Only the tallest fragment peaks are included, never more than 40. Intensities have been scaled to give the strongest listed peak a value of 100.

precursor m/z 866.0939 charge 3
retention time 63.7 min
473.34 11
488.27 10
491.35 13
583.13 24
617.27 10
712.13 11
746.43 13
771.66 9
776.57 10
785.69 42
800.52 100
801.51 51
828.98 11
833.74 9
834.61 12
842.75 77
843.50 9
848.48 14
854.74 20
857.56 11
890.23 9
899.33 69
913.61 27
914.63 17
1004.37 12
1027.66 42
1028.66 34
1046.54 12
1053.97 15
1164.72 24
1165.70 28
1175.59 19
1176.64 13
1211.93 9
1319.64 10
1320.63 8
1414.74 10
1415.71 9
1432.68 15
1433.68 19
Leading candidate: [+229.1629]-EEEEDGQEGSIHNLPLVTSQR (prob. 0.99)
Elemental formula: C105[13C]4H175N30[15N]O42
Monoisotopic mass: 2595.2615 Da
Precursor error: -0.6 ppm
Matched intensity: 78%
Bonds covered: 13 of 20
Protein match: WD repeat and HMG-box DNA-binding protein 1 (WDHD1, O75717)
Position in protein: 398-418
Protein's organism: Homo sapiens
Order taken from the database: E1-E2, D5-Q7, G9-S10, P15-L16, T18-Q20
Ions assigned:
mz,ion
491.35,y4
800.52,y7
913.61,y8
1027.66,y9
1164.72,y10
583.13,y10 2+
488.27,b2
617.27,b3
746.43,b4
1046.54,b7
1175.59,b8
1319.64,b10
1432.68,b11
785.69,b12 2+
842.75,b13 2+
899.33,b14 2+
1004.37,b16 2+
1053.97,b17 2+
1211.93,b20 2+
473.34,y4-H2O
801.51,y7 13C
914.63,y8 13C
1028.66,y9 13C
1176.64,b8 13C
1320.63,b10 13C

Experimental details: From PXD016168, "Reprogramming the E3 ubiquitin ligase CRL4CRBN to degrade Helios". Organism of origin: Homo sapiens. Sample details: run type: fraction series; strain: Jurkat; material: cells; health: T-cell acute lymphoblastic leukemia cell line; time: 4 hours; tmt channels: vehicle (DMSO) x3, ALV1 1 µM, ALV2 1 µM; fraction: 16. For digestion, trypsin was used. Spectra from Orbitrap Fusion Lumos, fragmentation method CID. MS2 resolution: low (0.5 m/z tolerance).